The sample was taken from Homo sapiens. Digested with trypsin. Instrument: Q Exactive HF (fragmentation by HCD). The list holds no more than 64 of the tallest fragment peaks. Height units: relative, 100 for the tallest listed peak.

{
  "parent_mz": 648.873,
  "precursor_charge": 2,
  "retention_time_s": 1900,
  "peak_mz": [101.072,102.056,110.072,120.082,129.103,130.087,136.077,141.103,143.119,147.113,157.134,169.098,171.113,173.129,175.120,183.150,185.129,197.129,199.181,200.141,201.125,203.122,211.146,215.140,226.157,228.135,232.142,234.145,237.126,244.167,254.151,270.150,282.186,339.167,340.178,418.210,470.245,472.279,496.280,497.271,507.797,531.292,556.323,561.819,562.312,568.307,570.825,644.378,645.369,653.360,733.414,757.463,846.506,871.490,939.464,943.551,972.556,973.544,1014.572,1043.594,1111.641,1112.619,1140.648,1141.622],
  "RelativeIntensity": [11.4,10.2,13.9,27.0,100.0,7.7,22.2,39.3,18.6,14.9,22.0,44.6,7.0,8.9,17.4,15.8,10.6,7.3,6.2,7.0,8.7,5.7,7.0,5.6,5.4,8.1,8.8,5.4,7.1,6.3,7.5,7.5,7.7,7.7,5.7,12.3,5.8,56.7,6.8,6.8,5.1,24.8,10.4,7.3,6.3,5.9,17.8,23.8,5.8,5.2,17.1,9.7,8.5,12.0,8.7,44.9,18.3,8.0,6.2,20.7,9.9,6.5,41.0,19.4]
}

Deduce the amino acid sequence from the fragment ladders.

The precursor ion (m/z 648.873, charge 2+) has a neutral mass of 1295.731 Da.

y series | from C-terminus | start H2O + H+ (19.018):
y1 175.120: +156.102 = R
y2 232.142: +57.022 = G
y 418.210: +186.068 = maybe W, or A + D, or E + G; order not shown
y 531.292: +113.082 = L/I
y 644.378: +113.086 = L/I
y 757.463: +113.085 = L/I
y 972.556: +215.093 = maybe N + T, or Q + S; order not shown
y 1043.594: +71.038 = A
y 1140.648: +97.054 = P
Spacing between the final y ion and MH+: 156.09 = V with the terminal +57.02

Reading from the N-terminal end, the b series starts at a proton (1.007):
b2 254.151: +253.144 = maybe P + R; order not shown
b 653.360: +399.209 = a gap, left open

These steps get as far as [+57.0215]-VPA[gap 215.093]LLL[gap 186.068]GR, leaving the gaps open. Leu and Ile weigh the same, so both are written L.

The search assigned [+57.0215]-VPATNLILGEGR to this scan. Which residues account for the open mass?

215.093: TN, 215.091 by calculation
186.068: GE, 186.064 by calculation
Total: 1295.720 Da calculated, 1295.731 Da from the precursor.

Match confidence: high, 85%
Peaks accounted for: immonium E = 102.056, a1+ = 129.103, y1+ = 175.120, a2+ = 226.157, y2+ = 232.142, b2+ = 254.151, y4+ = 418.210, y5+ = 531.292, y11-H2O++ = 561.819, y11-NH3++ = 562.312, y11++ = 570.825, y6+ = 644.378, b6+ = 653.360, y7+ = 757.463, y9+ = 972.556, y10+ = 1043.594, y11+ = 1140.648